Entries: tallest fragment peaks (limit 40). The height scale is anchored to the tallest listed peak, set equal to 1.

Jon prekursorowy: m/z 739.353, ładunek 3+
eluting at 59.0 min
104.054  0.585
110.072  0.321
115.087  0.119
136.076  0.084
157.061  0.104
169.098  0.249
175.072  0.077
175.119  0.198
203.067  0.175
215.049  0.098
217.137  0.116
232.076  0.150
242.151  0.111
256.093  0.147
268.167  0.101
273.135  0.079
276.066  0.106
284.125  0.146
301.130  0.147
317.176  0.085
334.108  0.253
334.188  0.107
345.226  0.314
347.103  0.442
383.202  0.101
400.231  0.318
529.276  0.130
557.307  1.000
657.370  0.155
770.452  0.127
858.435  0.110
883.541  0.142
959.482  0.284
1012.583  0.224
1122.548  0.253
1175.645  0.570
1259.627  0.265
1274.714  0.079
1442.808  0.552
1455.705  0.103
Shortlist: {"SDMIQWPVHYTSVDPDAVR": "near certain, 99%"}
PTMs: none; Calculated monoisotopic mass: 2215.0368 Da; Share of listed intensity explained: 49%; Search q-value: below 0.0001; Protein match: Phenylalanine--tRNA ligase beta subunit (pheT, A0A0B7GSH2); Position in protein: 180-198; Measured neutral mass: 2215.037 Da
Fragment ions:
104.054  0.585 Imm-M
110.072  0.321 Imm-H
115.087  0.119 ?
136.076  0.084 Imm-Y
157.061  0.104 ?
169.098  0.249 ?
175.072  0.077 a2
175.119  0.198 y1
203.067  0.175 b2
215.049  0.098 ?
217.137  0.116 ?
232.076  0.150 ?
242.151  0.111 internal IQ
256.093  0.147 ?
268.167  0.101 ?
273.135  0.079 internal HY-CO
276.066  0.106 ?
284.125  0.146 internal PDA
301.130  0.147 internal HY
317.176  0.085 ?
334.108  0.253 b3
334.188  0.107 internal PVH
345.226  0.314 y3
347.103  0.442 ?
383.202  0.101 ?
400.231  0.318 ?
529.276  0.130 ?
557.307  1.000 y5
657.370  0.155 ?
770.452  0.127 ?
858.435  0.110 y8
883.541  0.142 ?
959.482  0.284 y9
1012.583  0.224 ?
1122.548  0.253 y10
1175.645  0.570 ?
1259.627  0.265 ?
1274.714  0.079 ?
1442.808  0.552 ?
1455.705  0.103 ?
Probably mixed in: AC(+57.02)DALGADPAVYELLKEPQR (3+, m/z 739.38): 232.076 [b2] | 347.103 [b3] | 400.231 [y3] | 529.276 [y4] | 657.370 [y5] | 770.452 [y6] | 883.541 [y7] | 1012.583 [y8] | 1175.645 [y9] | 1274.714 [y10] | 1442.808 [y12]

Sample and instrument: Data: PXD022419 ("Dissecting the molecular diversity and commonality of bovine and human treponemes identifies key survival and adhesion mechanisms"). The sample: material: cell pellet. The enzyme used for digestion was trypsin. The mass spectrometer was Q Exactive.